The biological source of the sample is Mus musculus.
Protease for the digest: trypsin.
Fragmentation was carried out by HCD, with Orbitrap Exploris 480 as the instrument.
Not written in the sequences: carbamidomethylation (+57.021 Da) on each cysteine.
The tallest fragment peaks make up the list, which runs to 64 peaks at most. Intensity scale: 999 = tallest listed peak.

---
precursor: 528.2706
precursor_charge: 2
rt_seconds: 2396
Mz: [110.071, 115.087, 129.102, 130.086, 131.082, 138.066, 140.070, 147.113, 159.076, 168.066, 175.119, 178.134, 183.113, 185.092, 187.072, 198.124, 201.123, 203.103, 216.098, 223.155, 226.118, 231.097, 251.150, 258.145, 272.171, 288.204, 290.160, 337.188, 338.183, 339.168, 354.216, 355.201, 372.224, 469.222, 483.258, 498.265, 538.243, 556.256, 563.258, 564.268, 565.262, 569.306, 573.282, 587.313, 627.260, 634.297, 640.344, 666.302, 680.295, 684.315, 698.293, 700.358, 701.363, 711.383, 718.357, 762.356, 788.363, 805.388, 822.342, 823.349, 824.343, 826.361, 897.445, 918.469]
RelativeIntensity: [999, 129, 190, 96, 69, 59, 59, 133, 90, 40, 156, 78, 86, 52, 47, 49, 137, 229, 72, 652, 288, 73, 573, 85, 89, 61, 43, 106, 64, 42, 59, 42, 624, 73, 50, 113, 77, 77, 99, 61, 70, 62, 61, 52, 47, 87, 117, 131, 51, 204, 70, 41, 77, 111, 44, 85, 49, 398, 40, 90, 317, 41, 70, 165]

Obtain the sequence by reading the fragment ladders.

The 2+ precursor at m/z 528.2706 corresponds to a neutral mass of 1054.527 Da.

The y series is read from the C-terminus and starts from water plus a proton (19.018):
y1 147.113: +128.095 = K
y3 372.224: +225.111 = a gap consistent with P + Q
y5 587.313: +215.089 = a gap consistent with N + T, or Q + S
y6 718.357: +131.044 = M
y7 805.388: +87.031 = S
y8 918.469: +113.081 = L/I
MH+ - last y ion: 137.06 = H

b ladder from the N-terminus, baseline proton = 1.007:
b2 251.150: +250.143 = a gap consistent with H + L/I
b3 338.183: +87.033 = S
b4 469.222: +131.039 = M
b5 556.256: +87.034 = S
b6 684.315: +128.059 = Q
Delta (MH+ - H2O - last b): 353.21 = an unread stretch

These steps get as far as HLSMSQ[225.111]K, leaving the gaps open. L is written for L/I.

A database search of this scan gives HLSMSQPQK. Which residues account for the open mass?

225.111 Da is PQ, whose residues add up to 225.111.
Total: 1054.523 Da calculated, 1054.527 Da from the precursor.

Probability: 99%
Ion assignments:
* 110.07 = immonium H
* 129.10 = y1-H2O
* 130.09 = y1-NH3
* 147.11 = y1
* 183.11 = internal LS-H2O
* 198.12 = internal QP-CO
* 201.12 = internal LS
* 216.10 = internal SQ
* 223.16 = a2
* 226.12 = internal QP
* 251.15 = b2
* 258.15 = y2-NH3
* 338.18 = b3
* 354.22 = y3-H2O
* 355.20 = y3-NH3
* 372.22 = y3
* 469.22 = b4
* 483.26 = y4-NH3
* 538.24 = b5-H2O
* 556.26 = b5
* 569.31 = y5-H2O
* 587.31 = y5
* 666.30 = b6-H2O
* 684.32 = b6
* 718.36 = y6
* 788.36 = y7-NH3
* 805.39 = y7
* 918.47 = y8